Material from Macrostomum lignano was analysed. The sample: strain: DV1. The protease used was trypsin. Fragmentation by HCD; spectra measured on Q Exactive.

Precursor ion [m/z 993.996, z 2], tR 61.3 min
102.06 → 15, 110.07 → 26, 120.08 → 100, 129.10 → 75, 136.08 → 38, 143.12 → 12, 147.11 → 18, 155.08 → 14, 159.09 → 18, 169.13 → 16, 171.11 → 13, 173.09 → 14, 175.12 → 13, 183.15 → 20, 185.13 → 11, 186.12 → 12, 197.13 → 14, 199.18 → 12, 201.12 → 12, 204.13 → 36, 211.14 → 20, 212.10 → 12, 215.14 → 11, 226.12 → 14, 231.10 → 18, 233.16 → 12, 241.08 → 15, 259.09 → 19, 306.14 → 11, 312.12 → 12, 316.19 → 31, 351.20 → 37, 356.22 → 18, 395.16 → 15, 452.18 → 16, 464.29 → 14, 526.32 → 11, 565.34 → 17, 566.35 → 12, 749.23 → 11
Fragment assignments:
147.11 → y1
204.13 → y2
351.20 → y3
464.29 → y4
565.34 → y5
259.09 → b2
129.10 → y1-H2O
186.12 → y2-H2O
241.08 → b2-H2O
312.12 → b3-H2O
102.06 → a1
231.10 → a2
306.14 → internal TGF
120.08 → immonium F
Call: EEATGFINQDGFLTLFGK - good
Modifications: none | Monoisotopic mass: 1985.9735 Da | Precursor neutral mass: 1985.977 Da | Cleavage: one end was not made by the enzyme